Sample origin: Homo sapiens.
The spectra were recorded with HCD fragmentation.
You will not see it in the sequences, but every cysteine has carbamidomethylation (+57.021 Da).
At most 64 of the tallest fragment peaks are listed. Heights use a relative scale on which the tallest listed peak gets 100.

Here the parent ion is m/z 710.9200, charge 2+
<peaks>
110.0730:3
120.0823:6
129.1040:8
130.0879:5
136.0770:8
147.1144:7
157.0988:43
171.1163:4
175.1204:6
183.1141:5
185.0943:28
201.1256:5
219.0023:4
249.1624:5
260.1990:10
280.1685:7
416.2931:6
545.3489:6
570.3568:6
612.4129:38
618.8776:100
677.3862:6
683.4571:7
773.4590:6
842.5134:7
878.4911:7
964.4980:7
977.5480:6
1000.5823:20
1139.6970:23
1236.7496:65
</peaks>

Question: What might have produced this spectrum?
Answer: SPPPTVMVPVGVLK (very strong, 99%)

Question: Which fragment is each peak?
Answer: {"129.1040": "y1-H2O", "130.0879": "y1-NH3", "147.1144": "y1", "157.0988": "a2", "183.1141": "int TV-H2O", "185.0943": "b2", "201.1256": "int TV", "260.1990": "y2", "416.2931": "y4", "570.3568": "y11²⁺", "612.4129": "y6", "618.8776": "y12²⁺", "1139.6970": "y11", "1236.7496": "y12"}